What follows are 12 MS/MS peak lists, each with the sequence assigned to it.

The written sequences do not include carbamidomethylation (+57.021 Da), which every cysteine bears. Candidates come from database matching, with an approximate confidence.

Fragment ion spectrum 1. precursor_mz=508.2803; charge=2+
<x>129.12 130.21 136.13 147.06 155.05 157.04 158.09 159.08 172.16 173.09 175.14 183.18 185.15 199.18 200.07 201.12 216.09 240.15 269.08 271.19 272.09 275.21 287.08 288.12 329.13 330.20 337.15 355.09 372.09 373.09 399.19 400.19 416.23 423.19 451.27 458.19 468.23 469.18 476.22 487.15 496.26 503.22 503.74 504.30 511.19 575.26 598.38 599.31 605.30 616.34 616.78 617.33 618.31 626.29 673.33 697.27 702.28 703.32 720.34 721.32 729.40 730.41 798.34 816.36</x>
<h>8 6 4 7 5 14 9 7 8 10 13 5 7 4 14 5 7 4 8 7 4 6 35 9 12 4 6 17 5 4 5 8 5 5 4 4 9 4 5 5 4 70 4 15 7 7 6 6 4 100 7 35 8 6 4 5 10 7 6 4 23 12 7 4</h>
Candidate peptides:
  DGNIISQIR [high, 99%]
Intensity explained: 49% | Source protein: Amino acid adenylation domain (Tery_2968, Q110E8) | Precursor neutral mass: 1014.546 Da
Annotation: 616.34 is y(5), 503.22 is y(4), 287.08 is b(3), 729.40 is y(6), 157.04 is y(1)-H2O, 175.14 is y(1), 730.41 is y(6) iso1, 173.09 is b(2), 269.08 is b(3)-H2O, 400.19 is b(4), 271.19 is y(2)-NH3, 598.38 is y(5)-H2O, 155.05 is b(2)-H2O, 416.23 is y(3), 399.19 is y(3)-NH3, 496.26 is b(5)-NH3

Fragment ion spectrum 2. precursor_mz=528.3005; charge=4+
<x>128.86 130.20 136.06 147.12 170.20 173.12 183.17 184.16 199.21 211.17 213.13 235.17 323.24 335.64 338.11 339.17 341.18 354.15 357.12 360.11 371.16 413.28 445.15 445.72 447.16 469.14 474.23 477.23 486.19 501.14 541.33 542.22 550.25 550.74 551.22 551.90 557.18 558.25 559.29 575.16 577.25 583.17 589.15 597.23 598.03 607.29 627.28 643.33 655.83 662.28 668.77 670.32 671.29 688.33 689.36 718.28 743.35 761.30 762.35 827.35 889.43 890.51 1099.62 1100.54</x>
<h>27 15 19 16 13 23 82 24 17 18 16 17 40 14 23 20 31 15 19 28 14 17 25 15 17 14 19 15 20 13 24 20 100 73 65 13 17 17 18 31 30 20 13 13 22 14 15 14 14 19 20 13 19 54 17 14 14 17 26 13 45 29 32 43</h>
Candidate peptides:
  LPDFSQLPLPIKEELKDK [fairly high, 90%]
Intensity explained: 32% | Source protein: Microcompartments protein (Tery_3846, Q10XY6) | Precursor neutral mass: 2109.173 Da
Annotation: 550.25 is y(9)(2+), 183.17 is a(2), 688.33 is b(6), 889.43 is y(7), 1099.62 is y(9), 890.51 is y(7) iso1, 486.19 is y(4)-NH3, 671.29 is b(6)-NH3, 211.17 is b(2), 689.36 is b(6) iso1, 761.30 is y(6), 147.12 is y(1), 607.29 is y(10)(2+), 743.35 is y(6)-H2O, 670.32 is b(6)-H2O

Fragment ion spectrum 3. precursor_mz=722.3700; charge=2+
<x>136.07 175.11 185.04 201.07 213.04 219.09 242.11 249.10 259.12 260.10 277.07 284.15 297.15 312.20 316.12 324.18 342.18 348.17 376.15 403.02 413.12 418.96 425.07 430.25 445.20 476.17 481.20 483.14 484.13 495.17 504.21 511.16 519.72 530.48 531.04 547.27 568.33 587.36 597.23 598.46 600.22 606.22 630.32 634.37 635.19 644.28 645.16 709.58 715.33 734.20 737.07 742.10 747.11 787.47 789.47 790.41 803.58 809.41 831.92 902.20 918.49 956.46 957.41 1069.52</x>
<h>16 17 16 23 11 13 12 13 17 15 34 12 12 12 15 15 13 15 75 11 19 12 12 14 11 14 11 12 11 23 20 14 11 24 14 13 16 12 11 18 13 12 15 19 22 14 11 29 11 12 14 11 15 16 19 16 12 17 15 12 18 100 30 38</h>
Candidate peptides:
  (pyro)-QLAETGNLSASELK [fairly high, 90%]
Intensity explained: 8% | Source protein: Beta-ketoacyl synthase (Tery_3822, Q10Y08) | Precursor neutral mass: 1442.725 Da
Annotation: 634.37 is y(6), 918.49 is y(9), 476.17 is y(4), 547.27 is y(5), 425.07 is b(4), 242.11 is y(2)-H2O

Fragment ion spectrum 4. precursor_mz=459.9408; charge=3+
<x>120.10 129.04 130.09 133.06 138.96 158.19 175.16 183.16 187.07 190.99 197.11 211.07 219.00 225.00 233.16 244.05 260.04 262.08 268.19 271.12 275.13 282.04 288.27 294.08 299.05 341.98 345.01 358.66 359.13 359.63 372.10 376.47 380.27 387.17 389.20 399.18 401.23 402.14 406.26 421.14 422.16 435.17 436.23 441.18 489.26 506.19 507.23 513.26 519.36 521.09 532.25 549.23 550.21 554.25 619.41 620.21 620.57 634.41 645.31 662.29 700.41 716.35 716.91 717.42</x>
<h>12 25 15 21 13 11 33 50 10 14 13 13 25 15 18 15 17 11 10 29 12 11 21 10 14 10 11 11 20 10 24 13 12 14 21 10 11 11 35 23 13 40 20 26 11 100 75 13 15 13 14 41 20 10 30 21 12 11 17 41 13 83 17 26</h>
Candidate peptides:
  KFLCLPIAFLR [high, 99%]
Intensity explained: 34% | Source protein: 15-cis-phytoene synthase (Tery_4010, Q10XJ4) | Precursor neutral mass: 1376.801 Da
Annotation: 506.19 is y(4), 716.35 is y(6), 662.29 is b(5), 549.23 is b(4), 435.17 is y(3), 175.16 is y(1), 619.41 is y(5), 288.27 is y(2), 389.20 is b(3), 532.25 is b(4)-NH3, 120.10 is Imm-F, 380.27 is b(6)(2+), 358.66 is y(6)(2+)

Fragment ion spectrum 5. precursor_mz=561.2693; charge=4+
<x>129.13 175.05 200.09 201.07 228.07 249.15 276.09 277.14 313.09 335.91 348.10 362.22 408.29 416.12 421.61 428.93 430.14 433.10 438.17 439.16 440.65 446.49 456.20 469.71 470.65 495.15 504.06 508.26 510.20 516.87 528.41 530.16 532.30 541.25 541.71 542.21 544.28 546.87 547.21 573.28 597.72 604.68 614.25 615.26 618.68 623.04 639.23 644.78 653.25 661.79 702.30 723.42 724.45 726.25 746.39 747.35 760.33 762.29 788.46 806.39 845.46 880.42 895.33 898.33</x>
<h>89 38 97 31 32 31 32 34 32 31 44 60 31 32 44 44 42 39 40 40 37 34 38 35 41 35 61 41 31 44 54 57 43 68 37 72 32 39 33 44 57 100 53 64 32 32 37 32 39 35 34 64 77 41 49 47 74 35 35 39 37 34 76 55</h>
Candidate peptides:
  FQM(ox)PTHCPECSQPLIKPR [fairly high, 90%]
Intensity explained: 9% | Source protein: DNA ligase (ligA, Q112N5) | Precursor neutral mass: 2241.048 Da
Annotation: 760.33 is b(12)(2+), 723.42 is y(6), 614.25 is y(10)(2+), 175.05 is y(1), 276.09 is b(2)

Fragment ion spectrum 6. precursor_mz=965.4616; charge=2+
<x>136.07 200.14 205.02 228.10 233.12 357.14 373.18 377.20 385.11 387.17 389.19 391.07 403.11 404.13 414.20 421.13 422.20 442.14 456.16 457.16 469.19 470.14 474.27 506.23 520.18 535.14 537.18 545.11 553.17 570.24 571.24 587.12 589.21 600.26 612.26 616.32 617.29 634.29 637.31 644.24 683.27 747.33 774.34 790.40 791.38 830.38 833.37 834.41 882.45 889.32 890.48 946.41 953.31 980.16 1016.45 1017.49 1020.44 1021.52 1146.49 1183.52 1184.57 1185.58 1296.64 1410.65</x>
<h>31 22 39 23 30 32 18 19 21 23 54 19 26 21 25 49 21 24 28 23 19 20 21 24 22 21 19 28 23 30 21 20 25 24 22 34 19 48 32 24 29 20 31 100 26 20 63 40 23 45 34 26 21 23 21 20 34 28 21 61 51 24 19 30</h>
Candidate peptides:
  M(ox)GTDVNIYMVGVQEMVK [high, 99%]
Intensity explained: 38% | Source protein: Anti-sigma factor antagonist (Tery_5015, Q10UZ7) | Precursor neutral mass: 1928.909 Da
Annotation: 790.40 is y(7), 1183.52 is y(10), 1184.57 is y(10) iso1, 421.13 is b(4), 634.29 is y(5), 889.32 is y(8), 205.02 is b(2), 616.32 is y(5)-H2O or b(6)-H2O, 1020.44 is y(9), 136.07 is Imm-Y, 1410.65 is y(12), 791.38 is y(7) iso1, 403.11 is b(4)-H2O, 506.23 is y(4), 228.10 is y(2)-H2O, 520.18 is b(5), 747.33 is b(7), 1296.64 is y(11), 377.20 is y(3)

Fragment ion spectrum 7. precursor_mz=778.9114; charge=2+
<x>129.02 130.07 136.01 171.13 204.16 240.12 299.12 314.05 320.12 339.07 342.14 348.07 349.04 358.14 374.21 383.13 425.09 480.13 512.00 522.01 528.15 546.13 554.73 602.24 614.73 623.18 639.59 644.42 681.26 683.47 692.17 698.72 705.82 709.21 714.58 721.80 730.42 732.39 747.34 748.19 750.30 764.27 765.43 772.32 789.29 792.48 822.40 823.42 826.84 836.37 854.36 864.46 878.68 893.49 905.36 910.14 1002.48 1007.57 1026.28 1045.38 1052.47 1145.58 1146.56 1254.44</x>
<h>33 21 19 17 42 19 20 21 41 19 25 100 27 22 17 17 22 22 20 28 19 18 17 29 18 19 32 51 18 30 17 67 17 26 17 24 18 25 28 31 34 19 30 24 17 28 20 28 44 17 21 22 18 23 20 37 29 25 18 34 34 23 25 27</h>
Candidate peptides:
  (pyro)-QVHPTYLM(ox)TLAVGK [high, 99%]
Intensity explained: 26% | Source protein: Aminopeptidase N (Tery_0295, Q119P9) | Precursor neutral mass: 1555.808 Da
Annotation: 348.07 is b(3), 204.16 is y(2), 320.12 is a(3), 1052.47 is b(9)-H2O, 129.02 is y(1)-H2O, 1254.44 is b(11), 709.21 is b(6), 822.40 is b(7), 136.01 is Imm-Y, 528.15 is b(5)-H2O, 546.13 is b(5), 681.26 is a(6), 374.21 is y(4), 692.17 is b(6)-NH3

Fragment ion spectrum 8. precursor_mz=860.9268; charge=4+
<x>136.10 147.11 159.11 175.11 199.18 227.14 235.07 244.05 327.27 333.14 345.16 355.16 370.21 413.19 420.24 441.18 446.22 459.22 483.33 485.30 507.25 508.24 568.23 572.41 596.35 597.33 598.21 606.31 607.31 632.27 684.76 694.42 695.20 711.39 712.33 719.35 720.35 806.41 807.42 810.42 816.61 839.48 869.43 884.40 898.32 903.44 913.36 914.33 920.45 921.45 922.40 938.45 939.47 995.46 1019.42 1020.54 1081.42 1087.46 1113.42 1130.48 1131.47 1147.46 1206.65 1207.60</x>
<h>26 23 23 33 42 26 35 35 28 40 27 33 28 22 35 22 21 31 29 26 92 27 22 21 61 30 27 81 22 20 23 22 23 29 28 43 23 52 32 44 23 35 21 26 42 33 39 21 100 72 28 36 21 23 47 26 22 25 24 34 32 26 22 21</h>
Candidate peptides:
  ILQQLDQVNESLSESHVDEEQVNSLVSSWK [high, 99%]
Intensity explained: 60% | Source protein: Phosphoenolpyruvate carboxylase (ppc, Q117S5) | Precursor neutral mass: 3439.678 Da
Annotation: 920.45 is y(8), 507.25 is y(4), 606.31 is y(5), 921.45 is y(8) iso1, 596.35 is b(5), 806.41 is y(7), 1019.42 is y(9), 810.42 is y(14)(2+), 719.35 is y(6), 199.18 is a(2), 333.14 is y(2), 938.45 is b(8), 839.48 is b(7), 420.24 is y(3), 1130.48 is y(20)(2+), 355.16 is b(3), 807.42 is y(7) iso1, 597.33 is b(5) iso1, 711.39 is b(6), 483.33 is b(4), 327.27 is a(3), 508.24 is y(4) iso1, 1147.46 is b(20)(2+) or y(10), 1020.54 is y(9) iso1, 227.14 is b(2), 1087.46 is y(19)(2+), 159.11 is Imm-W, 147.11 is y(1), 720.35 is y(6) iso1, 607.31 is y(5) iso1, 694.42 is b(6)-NH3 or y(12)-H2O(2+), 939.47 is b(8) iso1

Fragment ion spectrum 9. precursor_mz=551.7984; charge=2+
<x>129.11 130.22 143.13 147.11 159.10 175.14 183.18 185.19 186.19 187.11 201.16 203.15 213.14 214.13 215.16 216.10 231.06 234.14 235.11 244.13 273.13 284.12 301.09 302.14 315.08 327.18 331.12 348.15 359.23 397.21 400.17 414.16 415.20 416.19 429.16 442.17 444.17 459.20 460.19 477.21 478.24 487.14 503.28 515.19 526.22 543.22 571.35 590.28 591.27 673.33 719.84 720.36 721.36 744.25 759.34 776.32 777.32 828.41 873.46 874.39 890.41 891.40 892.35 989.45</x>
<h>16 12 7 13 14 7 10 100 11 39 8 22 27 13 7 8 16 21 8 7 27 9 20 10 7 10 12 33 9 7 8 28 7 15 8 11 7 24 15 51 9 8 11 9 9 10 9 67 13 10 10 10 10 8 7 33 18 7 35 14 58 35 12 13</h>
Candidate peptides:
  IVNWIENSK [high, 99%]
Intensity explained: 53% | Source protein: NAD-dependent epimerase/dehydratase domain-containing protein (Tery_1076, Q116X9) | Precursor neutral mass: 1101.582 Da
Annotation: 185.19 is a(2), 590.28 is y(5), 890.41 is y(7), 477.21 is y(4), 891.40 is y(7) iso1, 776.32 is y(6), 348.15 is y(3), 213.14 is b(2), 459.20 is y(4)-H2O, 234.14 is y(2), 777.32 is y(6) iso1, 129.11 is y(1)-H2O, 159.10 is Imm-W, 989.45 is y(8), 591.27 is y(5) iso1, 147.11 is y(1), 331.12 is y(3)-NH3, 327.18 is b(3), 478.24 is y(4) iso1, 216.10 is y(2)-H2O, 759.34 is y(6)-NH3

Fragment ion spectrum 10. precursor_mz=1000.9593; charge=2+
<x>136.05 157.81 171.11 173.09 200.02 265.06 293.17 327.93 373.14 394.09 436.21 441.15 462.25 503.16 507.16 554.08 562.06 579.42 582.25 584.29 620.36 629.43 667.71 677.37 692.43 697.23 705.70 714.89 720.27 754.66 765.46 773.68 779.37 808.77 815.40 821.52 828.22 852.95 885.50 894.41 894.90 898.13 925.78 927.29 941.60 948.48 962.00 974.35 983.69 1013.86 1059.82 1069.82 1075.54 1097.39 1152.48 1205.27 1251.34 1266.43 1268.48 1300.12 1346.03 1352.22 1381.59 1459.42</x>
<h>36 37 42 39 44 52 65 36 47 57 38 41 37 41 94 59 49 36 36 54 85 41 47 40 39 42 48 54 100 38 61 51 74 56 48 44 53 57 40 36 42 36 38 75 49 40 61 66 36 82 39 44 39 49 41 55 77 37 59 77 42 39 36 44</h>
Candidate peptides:
  LTYEIICVDDGSQDGSTK [fairly high, 90%]
Intensity explained: 13% | Source protein: Glycosyl transferase, family 2 (Tery_4095, Q10XC1) | Precursor neutral mass: 1999.904 Da
Annotation: 507.16 is y(5) or b(4), 620.36 is b(5), 779.37 is y(8), 1268.48 is y(12), 1381.59 is y(13), 136.05 is Imm-Y, 894.41 is y(9)

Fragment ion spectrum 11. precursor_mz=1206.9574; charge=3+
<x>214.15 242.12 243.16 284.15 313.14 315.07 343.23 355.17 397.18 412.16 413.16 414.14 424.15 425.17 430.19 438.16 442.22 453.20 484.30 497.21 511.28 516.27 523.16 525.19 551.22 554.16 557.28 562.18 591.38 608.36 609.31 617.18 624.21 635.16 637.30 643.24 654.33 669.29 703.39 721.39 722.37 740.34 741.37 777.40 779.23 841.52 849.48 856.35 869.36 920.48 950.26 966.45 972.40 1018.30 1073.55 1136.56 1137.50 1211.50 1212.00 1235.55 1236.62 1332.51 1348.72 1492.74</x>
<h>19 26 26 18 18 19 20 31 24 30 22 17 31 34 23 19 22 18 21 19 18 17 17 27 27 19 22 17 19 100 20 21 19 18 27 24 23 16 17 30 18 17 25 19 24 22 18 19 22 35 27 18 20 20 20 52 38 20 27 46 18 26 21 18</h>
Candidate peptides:
  QLLSPLGEQFFYM(ox)ENIASSVLVSEAQLPNLHK [fairly high, 90%]
Intensity explained: 42% | Source protein: Peptidase M48, Ste24p (Tery_1907, Q114B2) | Precursor neutral mass: 3617.850 Da
Annotation: 608.36 is y(5), 1136.56 is y(10), 1235.55 is y(11), 1137.50 is y(10) iso1, 920.48 is y(8), 425.17 is y(7)(2+) or b(4)-NH3, 424.15 is b(4)-H2O, 355.17 is b(3), 721.39 is y(6), 242.12 is b(2), 397.18 is y(3), 442.22 is b(4), 1348.72 is y(12), 609.31 is y(5) iso1, 214.15 is a(2), 1236.62 is y(11) iso1, 849.48 is y(7), 722.37 is y(6) iso1, 511.28 is y(4), 966.45 is b(9), 284.15 is y(2), 703.39 is y(6)-H2O

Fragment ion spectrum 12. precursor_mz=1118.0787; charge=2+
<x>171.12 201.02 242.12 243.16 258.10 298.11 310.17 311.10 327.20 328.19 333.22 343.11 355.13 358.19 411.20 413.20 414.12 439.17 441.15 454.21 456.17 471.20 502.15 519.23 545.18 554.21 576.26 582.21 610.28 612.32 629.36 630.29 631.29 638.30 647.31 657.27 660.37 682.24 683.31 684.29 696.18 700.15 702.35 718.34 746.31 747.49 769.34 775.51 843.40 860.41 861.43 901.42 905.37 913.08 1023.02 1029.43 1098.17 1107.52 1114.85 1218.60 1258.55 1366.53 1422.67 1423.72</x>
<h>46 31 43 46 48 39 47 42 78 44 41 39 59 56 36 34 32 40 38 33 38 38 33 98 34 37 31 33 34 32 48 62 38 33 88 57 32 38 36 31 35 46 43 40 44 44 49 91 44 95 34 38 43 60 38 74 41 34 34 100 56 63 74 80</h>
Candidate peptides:
  AGLLEDTLGFTGTVNVQGESVK [high, 99%]
Intensity explained: 27% | Source protein: Fructose-1,6-bisphosphatase class 1 (fbp, Q118F5) | Precursor neutral mass: 2234.143 Da
Annotation: 1218.60 is y(12), 519.23 is y(5), 860.41 is y(8), 647.31 is y(6), 1423.72 is y(14) iso1, 1422.67 is y(14), 355.13 is b(4), 1258.55 is b(13)-H2O, 746.31 is y(7), 242.12 is b(3), 333.22 is y(3), 861.43 is y(8) iso1

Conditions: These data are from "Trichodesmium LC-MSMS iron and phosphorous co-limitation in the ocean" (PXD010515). The sample was taken from Trichodesmium erythraeum IMS101. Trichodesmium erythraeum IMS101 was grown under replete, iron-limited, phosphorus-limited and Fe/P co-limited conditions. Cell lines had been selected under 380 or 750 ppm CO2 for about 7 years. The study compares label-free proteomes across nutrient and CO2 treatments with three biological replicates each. Conditions of this sample: strain: IMS101. The digest was prepared with trypsin. Instrument of acquisition: Orbitrap Fusion. Fragment m/z values are accurate only to about 0.5.